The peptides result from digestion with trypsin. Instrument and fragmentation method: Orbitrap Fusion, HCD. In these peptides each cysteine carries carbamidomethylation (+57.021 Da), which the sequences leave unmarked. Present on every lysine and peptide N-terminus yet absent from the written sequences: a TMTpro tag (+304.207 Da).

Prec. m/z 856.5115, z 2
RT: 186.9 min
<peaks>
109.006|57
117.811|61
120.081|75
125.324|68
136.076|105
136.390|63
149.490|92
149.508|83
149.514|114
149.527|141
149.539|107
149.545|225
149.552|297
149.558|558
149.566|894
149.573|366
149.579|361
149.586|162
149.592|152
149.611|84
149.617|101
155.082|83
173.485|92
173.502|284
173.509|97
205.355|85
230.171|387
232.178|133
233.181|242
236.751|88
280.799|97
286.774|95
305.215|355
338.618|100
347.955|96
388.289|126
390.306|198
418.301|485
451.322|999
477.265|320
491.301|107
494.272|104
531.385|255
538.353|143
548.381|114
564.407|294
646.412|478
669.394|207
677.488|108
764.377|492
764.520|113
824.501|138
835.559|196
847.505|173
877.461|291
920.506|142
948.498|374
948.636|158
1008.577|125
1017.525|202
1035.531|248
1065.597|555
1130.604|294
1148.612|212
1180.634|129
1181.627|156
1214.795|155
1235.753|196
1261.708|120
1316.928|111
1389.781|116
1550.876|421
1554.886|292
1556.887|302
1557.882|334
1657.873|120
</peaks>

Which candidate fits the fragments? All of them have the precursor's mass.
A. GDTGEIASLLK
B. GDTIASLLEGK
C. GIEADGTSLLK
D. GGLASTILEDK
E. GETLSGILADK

The answer is A.

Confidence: very strong, 99%
Annotated peaks: 451.32 = y1, 564.41 = y2, 677.49 = y3, 764.52 = y4, 835.56 = y5, 948.64 = y6, 1235.75 = y9, 477.27 = b2, 764.38 = b5, 877.46 = b6, 948.50 = b7, 1035.53 = b8, 1148.61 = b9, 1261.71 = b10, 1017.53 = b8-H2O, 1130.60 = b9-H2O, 920.51 = a7, 847.51 = p-H2O^2+, 305.22 = cleaved tag